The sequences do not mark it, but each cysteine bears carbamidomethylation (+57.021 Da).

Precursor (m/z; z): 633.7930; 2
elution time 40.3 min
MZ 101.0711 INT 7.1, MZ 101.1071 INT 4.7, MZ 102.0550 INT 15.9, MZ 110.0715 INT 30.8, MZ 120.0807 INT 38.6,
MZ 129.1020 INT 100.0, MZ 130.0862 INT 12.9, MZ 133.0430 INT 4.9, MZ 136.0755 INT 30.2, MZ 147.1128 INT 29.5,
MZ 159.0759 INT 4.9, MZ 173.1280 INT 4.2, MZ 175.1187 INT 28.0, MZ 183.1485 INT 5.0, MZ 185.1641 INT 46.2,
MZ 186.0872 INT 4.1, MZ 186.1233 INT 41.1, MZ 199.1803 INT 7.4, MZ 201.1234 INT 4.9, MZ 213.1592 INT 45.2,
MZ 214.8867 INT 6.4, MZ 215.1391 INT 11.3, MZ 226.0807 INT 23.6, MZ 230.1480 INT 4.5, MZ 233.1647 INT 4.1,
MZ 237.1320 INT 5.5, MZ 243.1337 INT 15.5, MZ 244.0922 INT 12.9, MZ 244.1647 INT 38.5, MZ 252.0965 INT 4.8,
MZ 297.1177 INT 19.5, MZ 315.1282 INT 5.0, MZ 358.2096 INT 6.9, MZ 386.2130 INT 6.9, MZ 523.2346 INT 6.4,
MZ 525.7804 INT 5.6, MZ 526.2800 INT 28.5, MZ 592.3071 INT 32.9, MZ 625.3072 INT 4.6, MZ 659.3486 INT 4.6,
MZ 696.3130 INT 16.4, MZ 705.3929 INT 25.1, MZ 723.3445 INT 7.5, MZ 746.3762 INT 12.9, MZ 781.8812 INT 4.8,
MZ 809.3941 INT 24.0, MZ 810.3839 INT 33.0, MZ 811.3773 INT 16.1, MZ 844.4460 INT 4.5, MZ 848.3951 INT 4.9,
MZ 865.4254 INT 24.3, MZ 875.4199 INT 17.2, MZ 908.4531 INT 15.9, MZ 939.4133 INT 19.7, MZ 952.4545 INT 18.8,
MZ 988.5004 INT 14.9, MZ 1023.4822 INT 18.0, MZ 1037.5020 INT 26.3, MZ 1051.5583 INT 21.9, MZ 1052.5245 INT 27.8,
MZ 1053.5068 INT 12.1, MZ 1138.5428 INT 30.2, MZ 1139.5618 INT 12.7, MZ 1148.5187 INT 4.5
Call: ENASCLSFNPK (prob. 0.99)
PTMs: only the fixed ones
Intensity explained: 39%
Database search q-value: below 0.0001
Protein match: WD repeat-containing protein 34 (A0A7M7Q9W0)
Position in protein: 437-447
Taxon: Nasonia vitripennis
Order not fixed by the main ion series: E1-N2, S7-F8
Marked peaks: Imm-K 101.1071 | a1 102.0550 | Imm-F 120.0807 | y1-H2O 129.1020 | y1-NH3 130.0862 | Imm-C(cam) 133.0430 | y1 147.1128 | b2-H2O 226.0807 | b2 244.0922 | y2 244.1647 | b3-H2O 297.1177 | b3 315.1282 | y3 358.2096 | y5 592.3071 | y6 705.3929 | y7-NH3 848.3951 | y7 865.4254 | y8 952.4545 | y9 1023.4822

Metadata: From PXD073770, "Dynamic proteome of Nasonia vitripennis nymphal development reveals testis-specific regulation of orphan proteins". The analysed material came from Nasonia vitripennis. Digested with trypsin. The mass spectrometer used for acquisition was Q Exactive HF.